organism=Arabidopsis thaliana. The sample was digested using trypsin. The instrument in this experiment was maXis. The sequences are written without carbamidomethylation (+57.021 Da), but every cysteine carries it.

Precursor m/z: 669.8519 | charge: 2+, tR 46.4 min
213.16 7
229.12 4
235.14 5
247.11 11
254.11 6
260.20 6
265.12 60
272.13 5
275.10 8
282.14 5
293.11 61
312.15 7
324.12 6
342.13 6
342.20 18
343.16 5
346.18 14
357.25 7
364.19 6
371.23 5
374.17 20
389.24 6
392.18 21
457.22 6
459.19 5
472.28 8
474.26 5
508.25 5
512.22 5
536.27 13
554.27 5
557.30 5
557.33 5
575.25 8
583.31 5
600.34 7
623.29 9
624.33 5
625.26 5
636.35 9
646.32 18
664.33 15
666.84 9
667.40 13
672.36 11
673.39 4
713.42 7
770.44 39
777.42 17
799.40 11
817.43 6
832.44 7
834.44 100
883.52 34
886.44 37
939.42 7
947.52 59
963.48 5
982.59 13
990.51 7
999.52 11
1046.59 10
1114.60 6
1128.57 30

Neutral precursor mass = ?
In daltons, 1337.689, from (m/z − 1.00728) × 2.

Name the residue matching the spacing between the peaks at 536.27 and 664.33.
It works out to 128.06, which fits glutamine (Q) (residue mass 128.06).

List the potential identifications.
EYVLGLQM(ox)ELK [very strong, 99%]

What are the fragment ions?
y2 at 260.20, y3 at 389.24, y4 at 536.27, y5 at 664.33, y6 at 777.42, y7 at 834.44, y8 at 947.52, y8(2+) at 474.26, y9 at 1046.59, b2 at 293.11, b3 at 392.18, y3-H2O at 371.23, y4-CH4SO at 472.28, y5-CH4SO at 600.34, y5-H2O at 646.32, y6-CH4SO at 713.42, y7-CH4SO at 770.44, y8-CH4SO at 883.52, y9-CH4SO at 982.59, b2-H2O at 275.10, b3-H2O at 374.17, a2 at 265.12, a3 at 364.19, internal VL at 213.16

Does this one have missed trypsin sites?
No, none.

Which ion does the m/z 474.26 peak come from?
mz=474.26; ion=y8(2+); description=the last 8 residues (LGLQMELK), charge 2+

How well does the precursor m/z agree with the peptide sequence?
theoretical_mz=669.8523; error=-0.6 ppm.